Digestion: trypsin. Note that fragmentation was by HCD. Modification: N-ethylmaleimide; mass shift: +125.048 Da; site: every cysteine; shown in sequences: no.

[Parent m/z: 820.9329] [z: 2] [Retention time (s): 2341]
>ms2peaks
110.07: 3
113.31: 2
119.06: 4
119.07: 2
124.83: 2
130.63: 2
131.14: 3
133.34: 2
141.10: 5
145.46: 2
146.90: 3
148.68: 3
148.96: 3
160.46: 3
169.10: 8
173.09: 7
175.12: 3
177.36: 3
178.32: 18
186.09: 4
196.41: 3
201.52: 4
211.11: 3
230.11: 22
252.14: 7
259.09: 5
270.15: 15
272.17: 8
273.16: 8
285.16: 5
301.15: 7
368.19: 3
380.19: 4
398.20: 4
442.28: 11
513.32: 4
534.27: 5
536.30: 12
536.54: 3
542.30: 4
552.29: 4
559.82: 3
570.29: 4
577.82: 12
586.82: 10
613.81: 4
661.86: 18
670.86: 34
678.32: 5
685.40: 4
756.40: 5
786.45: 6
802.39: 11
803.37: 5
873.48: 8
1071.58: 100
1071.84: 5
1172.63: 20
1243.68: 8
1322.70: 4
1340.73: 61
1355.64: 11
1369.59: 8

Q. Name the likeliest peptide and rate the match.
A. TAGAPATPTSTTAAPGLR
Reliability: near certain

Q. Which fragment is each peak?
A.
- AP-28 internal, 141.10
- AP internal, 169.10
- b2, 173.09
- y1, 175.12
- b3, 230.11
- PAT-18 internal, 252.14
- PAT internal, 270.15
- a4, 273.16
- b4, 301.15
- b5-18, 380.19
- b5, 398.20
- y4, 442.28
- y5, 513.32
- y11^2, 536.30
- b7-18, 552.29
- b7, 570.29
- y12-18^2, 577.82
- y12^2, 586.82
- y14-18^2, 661.86
- y14^2, 670.86
- y7, 685.40
- y8, 786.45
- y9, 873.48
- y11, 1071.58
- y12, 1172.63
- y13, 1243.68
- y14-18, 1322.70
- y14, 1340.73

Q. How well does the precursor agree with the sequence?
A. The error is -1.0 ppm, given a calculated m/z of 820.9338.

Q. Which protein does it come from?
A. BY PROTMAP: gi|472581845|gb|EMS19560.1| WD repeat protein 44 [Rhodosporidium toruloides NP11] gi|647402584|emb|CDR48817.1| RHTO0S20e02036g1_1 [Rhodosporidium toruloides] (FGENESH: predicted gene_15.86, A0A0K3CMQ7, Rhodotorula toruloides), residues 703 to 720; number of other genes with the same peptide: 2.